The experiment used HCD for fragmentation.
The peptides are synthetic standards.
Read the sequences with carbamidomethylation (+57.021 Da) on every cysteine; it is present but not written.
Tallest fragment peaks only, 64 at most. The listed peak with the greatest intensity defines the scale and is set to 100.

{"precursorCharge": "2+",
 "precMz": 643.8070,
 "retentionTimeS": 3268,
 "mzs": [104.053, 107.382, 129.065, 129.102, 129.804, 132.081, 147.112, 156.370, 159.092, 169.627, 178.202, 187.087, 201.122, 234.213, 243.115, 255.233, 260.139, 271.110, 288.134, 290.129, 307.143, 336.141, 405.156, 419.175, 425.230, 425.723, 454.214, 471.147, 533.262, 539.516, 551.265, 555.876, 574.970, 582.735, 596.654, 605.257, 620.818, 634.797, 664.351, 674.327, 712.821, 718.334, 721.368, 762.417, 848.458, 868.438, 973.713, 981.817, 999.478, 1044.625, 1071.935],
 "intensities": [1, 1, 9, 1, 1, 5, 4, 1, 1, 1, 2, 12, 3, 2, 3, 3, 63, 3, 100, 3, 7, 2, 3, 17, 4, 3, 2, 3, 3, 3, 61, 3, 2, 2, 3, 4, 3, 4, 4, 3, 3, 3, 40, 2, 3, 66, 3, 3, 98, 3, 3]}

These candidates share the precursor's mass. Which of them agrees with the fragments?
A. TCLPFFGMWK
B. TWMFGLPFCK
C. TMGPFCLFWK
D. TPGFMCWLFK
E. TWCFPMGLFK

Candidate B: TWMFGLPFCK.

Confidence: 0.99
Labelled peaks:
147.112	y1
307.143	y2
454.214	y3
551.265	y4
664.351	y5
721.368	y6
868.438	y7
999.478	y8
288.134	b2
419.175	b3
129.102	y1-H2O
605.257	b5-H2O
718.334	b6-H2O
260.139	a2
634.797	precursor-H2O(2+)
405.156	int PFC
104.053	immonium M
159.092	immonium W